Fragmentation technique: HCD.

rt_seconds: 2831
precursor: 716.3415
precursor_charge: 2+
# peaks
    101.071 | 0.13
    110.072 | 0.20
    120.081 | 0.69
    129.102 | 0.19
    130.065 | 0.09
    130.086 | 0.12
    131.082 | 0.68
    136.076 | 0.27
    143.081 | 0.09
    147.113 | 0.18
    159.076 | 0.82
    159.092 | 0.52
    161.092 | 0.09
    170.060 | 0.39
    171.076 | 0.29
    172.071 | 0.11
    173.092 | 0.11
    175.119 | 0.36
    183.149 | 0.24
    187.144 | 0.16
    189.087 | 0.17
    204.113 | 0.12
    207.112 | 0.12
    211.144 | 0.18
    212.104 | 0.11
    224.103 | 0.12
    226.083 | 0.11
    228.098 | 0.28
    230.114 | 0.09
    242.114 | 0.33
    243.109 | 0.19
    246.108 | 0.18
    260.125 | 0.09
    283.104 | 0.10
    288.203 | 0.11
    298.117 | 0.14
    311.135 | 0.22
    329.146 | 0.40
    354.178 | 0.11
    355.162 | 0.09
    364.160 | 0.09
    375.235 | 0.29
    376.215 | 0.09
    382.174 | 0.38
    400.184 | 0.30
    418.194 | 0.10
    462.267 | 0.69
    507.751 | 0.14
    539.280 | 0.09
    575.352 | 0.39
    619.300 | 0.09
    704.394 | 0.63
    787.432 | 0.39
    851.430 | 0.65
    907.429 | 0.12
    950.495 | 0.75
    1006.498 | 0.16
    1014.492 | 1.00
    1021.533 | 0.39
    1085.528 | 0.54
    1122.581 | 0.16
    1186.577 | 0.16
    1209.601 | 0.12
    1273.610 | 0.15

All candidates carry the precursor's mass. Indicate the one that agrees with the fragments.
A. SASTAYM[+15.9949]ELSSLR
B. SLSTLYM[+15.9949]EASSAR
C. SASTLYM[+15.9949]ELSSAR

Choice A (SASTAYM[+15.9949]ELSSLR). Matched b and y ions by option: 15 for A, 1 for B and 6 for C.

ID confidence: secure, 99%
Explained peaks: 131.082 = a2; 136.076 = Y immonium; 159.076 = b2; 161.092 = internal ST-CO; 171.076 = internal ST-H2O; 173.092 = internal TA; 175.119 = y1; 189.087 = internal ST; 228.098 = b3-H2O; 242.114 = internal AST-H2O; 246.108 = b3; 260.125 = internal AST; 288.203 = y2; 329.146 = b4-H2O; 375.235 = y3; 400.184 = b5-H2O; 418.194 = b5; 462.267 = y4; 507.751 = y8++; 575.352 = y5; 704.394 = y6; 787.432 = y7-CH4SO; 851.430 = y7; 950.495 = y8-CH4SO; 1014.492 = y8; 1021.533 = y9-CH4SO; 1085.528 = y9; 1122.581 = y10-CH4SO; 1186.577 = y10; 1273.610 = y11